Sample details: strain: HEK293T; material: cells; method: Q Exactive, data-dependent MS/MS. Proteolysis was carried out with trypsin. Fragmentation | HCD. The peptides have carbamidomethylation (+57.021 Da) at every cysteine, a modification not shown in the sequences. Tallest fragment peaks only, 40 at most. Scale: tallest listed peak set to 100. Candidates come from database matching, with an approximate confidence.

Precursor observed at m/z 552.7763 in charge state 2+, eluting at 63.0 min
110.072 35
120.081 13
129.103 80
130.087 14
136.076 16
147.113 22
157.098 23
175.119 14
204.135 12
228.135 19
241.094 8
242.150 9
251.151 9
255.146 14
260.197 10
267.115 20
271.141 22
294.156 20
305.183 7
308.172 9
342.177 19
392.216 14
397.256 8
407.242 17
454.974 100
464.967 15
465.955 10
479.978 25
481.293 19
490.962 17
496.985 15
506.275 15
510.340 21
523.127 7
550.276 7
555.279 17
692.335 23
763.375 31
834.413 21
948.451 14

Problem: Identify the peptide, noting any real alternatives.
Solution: (carb)-LNAAHYSTGK
Probability correct: 99%

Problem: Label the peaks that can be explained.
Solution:
147.113	y_1
204.135	y_2
305.183	y_3
392.216	y_4
555.279	y_5
692.335	y_6
763.375	y_7
834.413	y_8
948.451	y_9
157.098	b_1
271.141	b_2
342.177	b_3
550.276	b_5
130.087	y_1-17
129.103	a_1
110.072	H immonium
136.076	Y immonium

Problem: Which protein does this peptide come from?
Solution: RING-type E3 ubiquitin-protein ligase PPIL2 (PPIL2, Q13356), residues 236 to 245.

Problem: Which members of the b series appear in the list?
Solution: b1, b2, b3 and b5.